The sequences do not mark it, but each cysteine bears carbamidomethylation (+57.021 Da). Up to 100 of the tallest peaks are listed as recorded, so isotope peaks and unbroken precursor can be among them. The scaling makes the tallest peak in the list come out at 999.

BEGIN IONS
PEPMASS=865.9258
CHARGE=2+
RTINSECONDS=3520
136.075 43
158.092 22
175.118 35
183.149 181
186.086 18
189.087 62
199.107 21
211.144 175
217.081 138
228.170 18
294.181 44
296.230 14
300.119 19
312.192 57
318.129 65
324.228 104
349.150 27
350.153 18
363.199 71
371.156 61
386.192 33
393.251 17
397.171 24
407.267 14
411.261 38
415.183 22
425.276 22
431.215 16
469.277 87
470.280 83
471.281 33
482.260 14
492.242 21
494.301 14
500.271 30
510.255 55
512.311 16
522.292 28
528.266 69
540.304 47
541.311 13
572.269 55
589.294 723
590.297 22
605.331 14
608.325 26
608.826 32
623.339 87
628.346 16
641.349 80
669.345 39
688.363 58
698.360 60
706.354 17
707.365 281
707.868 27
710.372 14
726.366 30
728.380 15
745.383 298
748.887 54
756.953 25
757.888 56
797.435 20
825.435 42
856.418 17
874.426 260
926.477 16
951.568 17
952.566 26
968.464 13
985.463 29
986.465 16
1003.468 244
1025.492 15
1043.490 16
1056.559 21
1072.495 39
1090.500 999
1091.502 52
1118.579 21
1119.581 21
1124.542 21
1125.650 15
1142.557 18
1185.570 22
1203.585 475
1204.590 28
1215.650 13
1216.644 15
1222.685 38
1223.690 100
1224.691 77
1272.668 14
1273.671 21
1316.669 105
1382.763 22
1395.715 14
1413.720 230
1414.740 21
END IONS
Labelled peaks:
175.118 → y1+
363.199 → y3+
492.242 → y4+
589.294 → y5+
688.363 → y6+
745.383 → y7+
874.426 → y8+
1003.468 → y9+
1090.500 → y10+
1203.585 → y11+
1316.669 → y12+
1413.720 → y13+
707.365 → y13++
757.888 → y14++
217.081 → b2+
318.129 → b3+
415.183 → b4+
528.266 → b5+
641.349 → b6+
728.380 → b7+
1043.490 → b10+
1142.557 → b11+
158.092 → y1-NH3+
572.269 → y5-NH3+
856.418 → y8-H2O+
985.463 → y9-H2O+
1072.495 → y10-H2O+
1185.570 → y11-H2O+
1395.715 → y13-H2O+
698.360 → y13-H2O++
748.887 → y14-H2O++
300.119 → b3-H2O+
397.171 → b4-H2O+
510.255 → b5-H2O+
623.339 → b6-H2O+
710.372 → b7-H2O+
968.464 → b9-H2O+
1124.542 → b11-H2O+
189.087 → a2+
500.271 → a5+
183.149 → PL-CO internal
199.107 → TP internal
211.144 → PL internal
294.181 → TPL-H2O internal
312.192 → TPL internal
324.228 → PLL internal
411.261 → PLLS internal
425.276 → TPLL internal
540.304 → PLLSE internal
669.345 → PLLSEE internal
541.311 → PLLSE internal isotope
590.297 → y5+ isotope
707.868 → y13++ isotope
986.465 → y9-H2O+ isotope
1091.502 → y10+ isotope
1204.590 → y11+ isotope
Assignment: SETPLLSEEGVPESTR (confidence 99%)
PTMs: none
Molecular formula: C72H119N19O30
Theoretical neutral mass: 1729.8370 Da
Precursor error: +0.0 ppm
Explained intensity: 82%
Bonds covered: 13 of 15
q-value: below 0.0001
Source protein: Preprotein translocase subunit scy2 (KIW84_032227, A0A9D5AWC1)
Species: Pisum sativum

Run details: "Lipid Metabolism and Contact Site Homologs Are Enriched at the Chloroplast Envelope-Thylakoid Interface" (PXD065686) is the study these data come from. The sample was obtained from Lathyrus oleraceus. Recorded for this sample: material: chloroplast membrane fraction; extract: sucrose gradient membrane fraction, in-gel tryptic digest. The proteins had been digested by trypsin. The spectra were recorded on Orbitrap Eclipse.